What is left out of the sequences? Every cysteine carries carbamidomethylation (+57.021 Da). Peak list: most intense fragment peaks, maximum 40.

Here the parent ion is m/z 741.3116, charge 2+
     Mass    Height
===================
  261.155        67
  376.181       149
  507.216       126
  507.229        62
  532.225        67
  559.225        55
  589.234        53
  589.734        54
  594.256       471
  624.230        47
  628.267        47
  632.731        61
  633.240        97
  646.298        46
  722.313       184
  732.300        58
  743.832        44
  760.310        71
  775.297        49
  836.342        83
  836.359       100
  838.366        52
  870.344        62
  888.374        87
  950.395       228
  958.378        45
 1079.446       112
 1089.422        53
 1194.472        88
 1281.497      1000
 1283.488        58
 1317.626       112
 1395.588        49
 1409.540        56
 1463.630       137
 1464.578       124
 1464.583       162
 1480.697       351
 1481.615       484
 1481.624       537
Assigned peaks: y2 (261.155); y3 (376.181); y4 (507.229); y5 (594.256); y6 (722.313); y7 (836.359); y8 (950.395); y9 (1079.446); y10 (1194.472); y11 (1281.497); b5 (532.225); b7 (760.310); b8 (888.374); y10-NH3(2+) (589.234); y11-NH3(2+) (632.731); b6-H2O (628.267); b8-H2O (870.344); b9-NH3 (958.378); b10-NH3 (1089.422); prec-H2O(2+) (732.300); prec (1481.615); y10-NH3(2+) M+1 (589.734)
Top candidate: SISDENNQSMDNK [99%]
Error: -0.9 ppm | Explained intensity: 62% | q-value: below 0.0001 | Protein match: T9SS C-terminal target domain-containing protein (D1632_01350, A0A3M7LEQ2) | Residues: 229-241 | Order taken from the database: S1-I2, N12-K13

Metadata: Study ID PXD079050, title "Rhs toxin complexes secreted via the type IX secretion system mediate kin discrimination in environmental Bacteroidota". organism=Chryseobacterium nematophagum. Sample details: material: culture supernatant (secreted proteins); genotype: wild type; time: overnight culture; extract: TCA precipitation. Protein digestion was performed with trypsin. Data acquired on timsTOF HT.